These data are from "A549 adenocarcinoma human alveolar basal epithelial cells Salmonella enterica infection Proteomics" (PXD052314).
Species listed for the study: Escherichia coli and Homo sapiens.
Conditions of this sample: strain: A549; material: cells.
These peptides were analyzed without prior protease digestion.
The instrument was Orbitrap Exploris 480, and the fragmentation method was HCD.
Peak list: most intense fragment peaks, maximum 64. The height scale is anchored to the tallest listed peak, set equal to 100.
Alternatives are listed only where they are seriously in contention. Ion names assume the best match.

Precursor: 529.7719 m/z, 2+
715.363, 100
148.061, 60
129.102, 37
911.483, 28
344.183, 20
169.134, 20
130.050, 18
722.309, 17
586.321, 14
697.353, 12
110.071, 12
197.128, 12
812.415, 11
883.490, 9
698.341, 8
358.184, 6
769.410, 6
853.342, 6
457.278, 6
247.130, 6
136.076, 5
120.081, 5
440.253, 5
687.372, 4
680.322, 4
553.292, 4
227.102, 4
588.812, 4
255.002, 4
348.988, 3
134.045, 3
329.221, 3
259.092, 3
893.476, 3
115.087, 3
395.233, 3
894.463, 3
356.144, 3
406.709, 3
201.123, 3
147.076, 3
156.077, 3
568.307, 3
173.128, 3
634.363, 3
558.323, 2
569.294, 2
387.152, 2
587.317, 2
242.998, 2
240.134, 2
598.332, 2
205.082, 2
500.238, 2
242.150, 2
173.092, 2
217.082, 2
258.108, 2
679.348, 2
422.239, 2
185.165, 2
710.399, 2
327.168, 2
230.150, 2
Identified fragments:
148.06: y1 +E
247.13: y2 +V
344.18: y3 +P
329.22: b3 +KSL
457.28: b4 +Q
586.32: b5 +E
715.36: b6 +E
358.18: b6(2+)
812.42: b7 +P
406.71: b7(2+)
911.48: b8 +V
130.05: y1-H2O
440.25: b4-NH3
568.31: b5-H2O
569.29: b5-NH3
697.35: b6-H2O
698.34: b6-NH3
893.48: b8-H2O
894.46: b8-NH3
558.32: a5
687.37: a6
883.49: a8
169.13: internal PV-CO
173.13: internal SL-CO
197.13: internal PV
201.12: internal SL
227.10: internal EP
242.15: internal LQ
258.11: internal QE
259.09: internal EE
356.14: internal EEP
387.15: internal QEE
500.24: internal LQEE
Likeliest peptide: KSLQEEPVE
Assignment confidence: secure
Mods: none
Elemental formula: C45H75N11O18
Theoretical neutral mass: 1057.5292 Da
Precursor error: +0.1 ppm
Matched intensity: 72%
Protein: Ubiquitin-conjugating enzyme E2 R2 (UBE2R2, Q712K3)
Stretches of unproven order: K1-L3